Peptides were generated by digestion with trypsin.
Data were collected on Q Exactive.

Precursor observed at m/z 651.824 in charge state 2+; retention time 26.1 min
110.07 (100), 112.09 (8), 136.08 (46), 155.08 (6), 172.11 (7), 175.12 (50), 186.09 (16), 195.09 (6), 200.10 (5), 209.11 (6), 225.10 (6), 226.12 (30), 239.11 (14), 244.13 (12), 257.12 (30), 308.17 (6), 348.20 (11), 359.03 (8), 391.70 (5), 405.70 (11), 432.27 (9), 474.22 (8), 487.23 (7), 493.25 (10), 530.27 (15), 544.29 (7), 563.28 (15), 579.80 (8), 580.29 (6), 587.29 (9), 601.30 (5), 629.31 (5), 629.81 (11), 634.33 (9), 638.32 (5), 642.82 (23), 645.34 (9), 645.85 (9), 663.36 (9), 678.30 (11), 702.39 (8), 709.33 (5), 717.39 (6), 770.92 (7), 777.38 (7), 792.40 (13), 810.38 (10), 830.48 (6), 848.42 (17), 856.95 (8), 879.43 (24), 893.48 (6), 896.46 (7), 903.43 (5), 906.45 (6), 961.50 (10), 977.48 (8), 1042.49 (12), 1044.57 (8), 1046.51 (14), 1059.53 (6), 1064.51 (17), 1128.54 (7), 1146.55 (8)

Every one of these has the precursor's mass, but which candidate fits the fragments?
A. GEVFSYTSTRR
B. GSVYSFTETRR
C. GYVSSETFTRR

Answer: B

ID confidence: 99%
Fragment ions: y1 (175.12) | y3 (432.27) | y7 (896.46) | y8 (1059.53) | y8++ (530.27) | y9++ (579.80) | b3 (244.13) | b10 (1128.54) | y4-NH3 (544.29) | y5-NH3 (645.34) | y6-NH3 (792.40) | y7-NH3 (879.43) | y8-NH3 (1042.49) | b3-H2O (226.12) | precursor-H2O++ (642.82) | immonium R-NH3 (112.09) | immonium Y (136.08)
Probably mixed in: QAGYLTGHYIAVDGGHHR [z=3] - b2 (200.10) | b3 (257.12) | y5 (563.28) | y6 (678.30) | y7 (777.38) | y8 (848.42) | y9 (961.50)